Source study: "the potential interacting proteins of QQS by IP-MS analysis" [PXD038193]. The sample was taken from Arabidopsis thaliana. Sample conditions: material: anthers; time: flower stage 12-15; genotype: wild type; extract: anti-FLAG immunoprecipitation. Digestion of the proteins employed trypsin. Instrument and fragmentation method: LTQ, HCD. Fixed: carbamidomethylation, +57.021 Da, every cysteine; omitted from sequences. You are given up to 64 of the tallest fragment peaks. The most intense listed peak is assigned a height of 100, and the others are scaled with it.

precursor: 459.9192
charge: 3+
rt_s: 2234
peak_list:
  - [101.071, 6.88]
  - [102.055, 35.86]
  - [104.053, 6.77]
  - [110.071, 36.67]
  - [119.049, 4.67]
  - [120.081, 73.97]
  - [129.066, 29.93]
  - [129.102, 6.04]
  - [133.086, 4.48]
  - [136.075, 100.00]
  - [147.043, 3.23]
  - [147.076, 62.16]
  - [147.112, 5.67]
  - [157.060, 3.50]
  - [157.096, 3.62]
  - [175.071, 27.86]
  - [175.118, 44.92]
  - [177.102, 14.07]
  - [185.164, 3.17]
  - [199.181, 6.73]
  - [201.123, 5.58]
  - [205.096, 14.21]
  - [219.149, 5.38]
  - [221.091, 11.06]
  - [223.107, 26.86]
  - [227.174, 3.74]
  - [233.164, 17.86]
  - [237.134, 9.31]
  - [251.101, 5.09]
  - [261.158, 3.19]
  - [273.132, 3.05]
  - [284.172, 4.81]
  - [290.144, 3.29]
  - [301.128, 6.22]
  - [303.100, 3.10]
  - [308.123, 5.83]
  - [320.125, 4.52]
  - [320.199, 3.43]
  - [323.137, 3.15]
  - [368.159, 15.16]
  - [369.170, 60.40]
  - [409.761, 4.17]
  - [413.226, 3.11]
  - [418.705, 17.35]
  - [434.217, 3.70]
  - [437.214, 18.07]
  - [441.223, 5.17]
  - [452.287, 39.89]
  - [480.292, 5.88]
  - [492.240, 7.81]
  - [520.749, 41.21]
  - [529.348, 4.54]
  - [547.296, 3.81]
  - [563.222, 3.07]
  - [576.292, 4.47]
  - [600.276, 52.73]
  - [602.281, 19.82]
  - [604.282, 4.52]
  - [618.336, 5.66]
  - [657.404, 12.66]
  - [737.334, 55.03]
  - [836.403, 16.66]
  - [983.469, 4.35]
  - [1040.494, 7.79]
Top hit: SPILLEMNPVHK (40%); else AGRQEARPVEHK (5%)
Neutral mass: 1376.736 Da
Assigned peaks under the best match:
102.055 → immonium E
104.053 → immonium M
110.071 → immonium H
129.102 → y1-H2O+
147.112 → y1+
157.096 → a2+
284.172 → y2+
418.705 → y7-H2O++
480.292 → y4+
836.403 → y7-H2O+
Further peaks fit a co-eluting peptide: SSYGFVHYFDR (3+), giving b2+ 175.071, y1+ 175.118, y2+ 290.144, y3+ 437.214, y4+ 600.276, y5+ 737.334, y7+ 983.469, y8+ 1040.494